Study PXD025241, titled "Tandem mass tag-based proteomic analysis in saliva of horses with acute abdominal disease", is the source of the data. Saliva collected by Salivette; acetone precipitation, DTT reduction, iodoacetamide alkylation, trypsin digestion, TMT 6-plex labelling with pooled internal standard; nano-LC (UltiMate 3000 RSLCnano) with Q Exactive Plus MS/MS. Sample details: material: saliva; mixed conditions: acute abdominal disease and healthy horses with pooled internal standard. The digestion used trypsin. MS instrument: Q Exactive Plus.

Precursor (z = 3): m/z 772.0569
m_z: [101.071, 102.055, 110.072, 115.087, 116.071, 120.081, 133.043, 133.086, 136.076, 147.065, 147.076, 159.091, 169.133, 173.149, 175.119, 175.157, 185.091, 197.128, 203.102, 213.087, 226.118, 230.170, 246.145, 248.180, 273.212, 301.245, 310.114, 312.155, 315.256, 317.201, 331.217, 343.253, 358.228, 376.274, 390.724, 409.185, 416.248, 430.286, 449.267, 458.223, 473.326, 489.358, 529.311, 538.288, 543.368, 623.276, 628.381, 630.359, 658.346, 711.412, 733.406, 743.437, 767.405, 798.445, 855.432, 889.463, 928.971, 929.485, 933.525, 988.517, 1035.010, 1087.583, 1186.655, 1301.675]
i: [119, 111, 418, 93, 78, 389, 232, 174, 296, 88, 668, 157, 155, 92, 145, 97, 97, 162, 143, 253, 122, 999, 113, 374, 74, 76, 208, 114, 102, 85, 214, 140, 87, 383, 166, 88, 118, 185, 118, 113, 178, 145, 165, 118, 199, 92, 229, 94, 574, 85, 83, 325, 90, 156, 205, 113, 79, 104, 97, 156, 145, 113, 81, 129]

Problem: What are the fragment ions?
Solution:
y(1)	147.076
y(2)	246.145
y(4)	458.223
b(1)	331.217
b(3)	529.311
b(4)	628.381
b(6)	889.463
b(7)	988.517
b(8)	1087.583
b(9)	1186.655
b(10)	1301.675
b(14)^2	855.432
b(15)^2	928.971
b(17)^2	1035.010
b(5)-H2O	711.412
int GHD	310.114
int PDV	312.155
immonium Q	101.071
immonium H	110.072
immonium F	120.081
immonium C(cam)	133.043
tag ion	230.170

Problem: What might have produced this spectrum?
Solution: [TMT6plex]-TPTVTC[Carbamidomethyl]VVVDVGHDFPDVQ (prob. 0.99)